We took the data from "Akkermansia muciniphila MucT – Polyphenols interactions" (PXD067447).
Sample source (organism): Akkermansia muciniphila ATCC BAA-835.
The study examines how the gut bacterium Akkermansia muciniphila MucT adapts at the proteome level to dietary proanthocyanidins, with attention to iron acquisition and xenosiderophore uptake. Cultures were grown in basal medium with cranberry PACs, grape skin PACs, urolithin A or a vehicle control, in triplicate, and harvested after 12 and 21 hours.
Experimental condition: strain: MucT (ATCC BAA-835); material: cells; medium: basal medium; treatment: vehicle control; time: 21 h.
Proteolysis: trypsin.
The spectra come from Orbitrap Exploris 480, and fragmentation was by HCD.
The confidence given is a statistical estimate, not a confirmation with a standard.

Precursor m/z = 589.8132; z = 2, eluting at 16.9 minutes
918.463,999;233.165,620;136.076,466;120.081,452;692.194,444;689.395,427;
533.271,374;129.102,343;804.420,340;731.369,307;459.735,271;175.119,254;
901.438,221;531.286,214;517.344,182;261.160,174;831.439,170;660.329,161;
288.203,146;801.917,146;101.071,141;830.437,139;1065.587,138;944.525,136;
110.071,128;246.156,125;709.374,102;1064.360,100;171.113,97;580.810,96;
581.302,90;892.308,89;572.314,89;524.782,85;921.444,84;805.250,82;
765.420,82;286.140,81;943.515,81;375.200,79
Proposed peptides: {"LFNDGDTKLR": 0.99}
Mass error: +2.3 ppm
Share of listed intensity explained: 54%
Bond coverage: 7 of 9
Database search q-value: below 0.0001
From protein: Tetratricopeptide repeat protein (Amuc_0965, B2UQR2)
Observed mass: 1177.612 Da
Residues whose order the peaks leave open: G5-D6, T7-K8
Identified fragments: y1 175.12, y2 288.20, y4 517.34, y6 689.40, y7 804.42, y8 918.46, y8^2 459.74, y9^2 533.27, b2 261.16, b3 375.20, y8-17 901.44, a2 233.17, precursor-18^2 580.81, precursor-17^2 581.30, imm(F) 120.08
Probable second peptide in the scan: YGQNSSGKLVAEGVEAR, 3+, precursor 588.97. Ions: y2 246.16, y5 531.29, y6 660.33, y7 731.37, y8 830.44, y9 943.52